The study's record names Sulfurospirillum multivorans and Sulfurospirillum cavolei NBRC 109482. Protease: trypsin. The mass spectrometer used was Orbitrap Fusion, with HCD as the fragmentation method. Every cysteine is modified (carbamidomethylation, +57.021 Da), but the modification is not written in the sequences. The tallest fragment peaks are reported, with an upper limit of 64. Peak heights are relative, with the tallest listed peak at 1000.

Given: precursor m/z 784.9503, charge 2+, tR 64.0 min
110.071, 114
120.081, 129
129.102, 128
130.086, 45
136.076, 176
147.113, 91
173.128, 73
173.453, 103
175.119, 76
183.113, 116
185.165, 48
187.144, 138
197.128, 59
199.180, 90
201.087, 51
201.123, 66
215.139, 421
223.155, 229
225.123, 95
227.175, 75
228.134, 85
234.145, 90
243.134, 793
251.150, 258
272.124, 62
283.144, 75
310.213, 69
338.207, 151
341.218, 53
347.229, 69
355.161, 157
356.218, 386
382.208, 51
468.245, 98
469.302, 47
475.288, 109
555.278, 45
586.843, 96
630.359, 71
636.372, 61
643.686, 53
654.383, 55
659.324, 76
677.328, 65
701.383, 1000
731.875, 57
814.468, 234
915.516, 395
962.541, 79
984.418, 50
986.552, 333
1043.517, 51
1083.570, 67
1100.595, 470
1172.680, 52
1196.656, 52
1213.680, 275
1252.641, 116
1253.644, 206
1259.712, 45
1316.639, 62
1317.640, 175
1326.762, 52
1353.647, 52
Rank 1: ELILNATLPEQLSK
Confidence: 99%
Monoisotopic mass: 1567.8821 Da
Protein match: Phosphoenolpyruvate synthase (ppsA, A0AA86ALG4)
Position in protein: 87-100
Order taken from the database: E1-L2, P9-E10
Peak labels: 129.102 = y1-H2O, 130.086 = y1-NH3, 147.113 = y1, 173.128 = internal LS-CO, 183.113 = internal LS-H2O, 199.180 = internal LI-CO, 201.123 = internal LS, 215.139 = a2, 225.123 = b2-H2O, 227.175 = internal LI, 228.134 = internal LN, 234.145 = y2, 243.134 = b2, 338.207 = b3-H2O, 341.218 = internal ILN, 347.229 = y3, 355.161 = internal PEQ, 356.218 = b3, 468.245 = internal LPEQ, 469.302 = b4, 475.288 = y4, 555.278 = internal PEQLS, 636.372 = b6-H2O, 654.383 = b6, 701.383 = y6, 814.468 = y7, 915.516 = y8, 986.552 = y9, 1083.570 = y10-NH3, 1100.595 = y10, 1196.656 = y11-NH3, 1213.680 = y11, 1326.762 = y12